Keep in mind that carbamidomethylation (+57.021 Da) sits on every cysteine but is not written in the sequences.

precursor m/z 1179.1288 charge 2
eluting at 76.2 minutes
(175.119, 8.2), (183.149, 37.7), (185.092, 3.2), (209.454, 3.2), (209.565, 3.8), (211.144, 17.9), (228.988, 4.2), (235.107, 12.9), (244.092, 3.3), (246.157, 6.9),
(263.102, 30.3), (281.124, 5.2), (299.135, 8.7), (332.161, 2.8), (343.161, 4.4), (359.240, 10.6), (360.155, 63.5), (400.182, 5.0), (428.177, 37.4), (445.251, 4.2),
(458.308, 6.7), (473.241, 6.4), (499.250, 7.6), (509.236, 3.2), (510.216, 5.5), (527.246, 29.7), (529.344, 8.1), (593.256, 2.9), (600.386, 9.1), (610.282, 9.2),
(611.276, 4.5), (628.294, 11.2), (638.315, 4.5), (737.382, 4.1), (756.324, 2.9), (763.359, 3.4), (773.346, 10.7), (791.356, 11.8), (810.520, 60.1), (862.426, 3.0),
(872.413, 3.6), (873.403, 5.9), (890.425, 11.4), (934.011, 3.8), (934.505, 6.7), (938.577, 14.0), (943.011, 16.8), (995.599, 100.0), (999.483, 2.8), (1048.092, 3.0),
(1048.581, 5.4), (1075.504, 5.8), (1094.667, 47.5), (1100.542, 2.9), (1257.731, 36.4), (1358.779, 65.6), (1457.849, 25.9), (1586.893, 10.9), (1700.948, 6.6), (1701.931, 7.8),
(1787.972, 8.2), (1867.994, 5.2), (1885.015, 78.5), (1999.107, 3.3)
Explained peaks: none made
Proposed sequence: none found
Measured neutral mass: 2356.243 Da

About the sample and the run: Proteins were digested with trypsin. Acquisition details: instrument Orbitrap Exploris 480, fragmentation HCD.